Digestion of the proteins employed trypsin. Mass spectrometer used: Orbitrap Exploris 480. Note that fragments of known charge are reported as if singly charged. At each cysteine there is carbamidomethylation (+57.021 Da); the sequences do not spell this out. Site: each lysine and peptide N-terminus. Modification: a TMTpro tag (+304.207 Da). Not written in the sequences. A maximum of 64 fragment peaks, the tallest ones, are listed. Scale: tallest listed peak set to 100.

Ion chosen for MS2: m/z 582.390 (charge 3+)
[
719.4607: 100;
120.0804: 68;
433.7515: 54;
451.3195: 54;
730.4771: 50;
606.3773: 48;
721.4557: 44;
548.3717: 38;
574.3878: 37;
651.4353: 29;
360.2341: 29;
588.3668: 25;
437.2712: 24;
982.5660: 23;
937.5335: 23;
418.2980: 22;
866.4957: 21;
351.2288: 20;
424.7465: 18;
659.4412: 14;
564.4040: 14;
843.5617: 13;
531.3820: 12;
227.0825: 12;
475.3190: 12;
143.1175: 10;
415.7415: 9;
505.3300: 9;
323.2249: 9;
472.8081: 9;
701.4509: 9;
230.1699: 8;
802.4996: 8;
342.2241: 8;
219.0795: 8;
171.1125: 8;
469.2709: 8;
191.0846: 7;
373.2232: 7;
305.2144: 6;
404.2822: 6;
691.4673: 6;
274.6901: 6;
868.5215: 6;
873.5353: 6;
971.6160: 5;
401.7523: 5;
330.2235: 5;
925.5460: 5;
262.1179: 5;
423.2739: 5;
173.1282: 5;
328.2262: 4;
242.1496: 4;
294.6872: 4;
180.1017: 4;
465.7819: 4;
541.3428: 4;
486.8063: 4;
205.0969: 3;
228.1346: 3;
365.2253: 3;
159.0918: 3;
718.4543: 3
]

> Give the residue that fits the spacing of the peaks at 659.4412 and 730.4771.
The gap equals 71.0359 and corresponds to alanine (A), which has a residue mass of 71.0371.

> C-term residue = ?
Lysine [K].

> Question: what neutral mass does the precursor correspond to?
1744.148 Da, where the mass equals 3 times (m/z − 1.00728).

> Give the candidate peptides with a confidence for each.
1. ILQAIQLLPK 0.99

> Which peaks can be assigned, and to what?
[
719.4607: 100 ?;
120.0804: 68 ?;
433.7515: 54 ?;
451.3195: 54 y1;
730.4771: 50 b4;
606.3773: 48 ?;
721.4557: 44 ?;
548.3717: 38 y2;
574.3878: 37 ?;
651.4353: 29 ?;
360.2341: 29 ?;
588.3668: 25 ?;
437.2712: 24 ?;
982.5660: 23 ?;
937.5335: 23 ?;
418.2980: 22 b1;
866.4957: 21 ?;
351.2288: 20 ?;
424.7465: 18 ?;
659.4412: 14 b3;
564.4040: 14 ?;
843.5617: 13 b5;
531.3820: 12 b2;
227.0825: 12 ?;
475.3190: 12 ?;
143.1175: 10 ?;
415.7415: 9 ?;
505.3300: 9 ?;
323.2249: 9 ?;
472.8081: 9 ?;
701.4509: 9 ?;
230.1699: 8 ?;
802.4996: 8 ?;
342.2241: 8 ?;
219.0795: 8 ?;
171.1125: 8 ?;
469.2709: 8 ?;
191.0846: 7 ?;
373.2232: 7 ?;
305.2144: 6 tag ion;
404.2822: 6 ?;
691.4673: 6 ?;
274.6901: 6 y2^2+;
868.5215: 6 ?;
873.5353: 6 ?;
971.6160: 5 b6;
401.7523: 5 ?;
330.2235: 5 ?;
925.5460: 5 ?;
262.1179: 5 ?;
423.2739: 5 ?;
173.1282: 5 ?;
328.2262: 4 ?;
242.1496: 4 ?;
294.6872: 4 ?;
180.1017: 4 ?;
465.7819: 4 ?;
541.3428: 4 ?;
486.8063: 4 ?;
205.0969: 3 ?;
228.1346: 3 ?;
365.2253: 3 ?;
159.0918: 3 ?;
718.4543: 3 ?
]

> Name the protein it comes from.
Ankyrin repeat and sterile alpha motif domain-containing protein 1B (Anks1b, P0C6S7), residues 866 to 875; the same sequence is also encoded elsewhere (other genes: 1).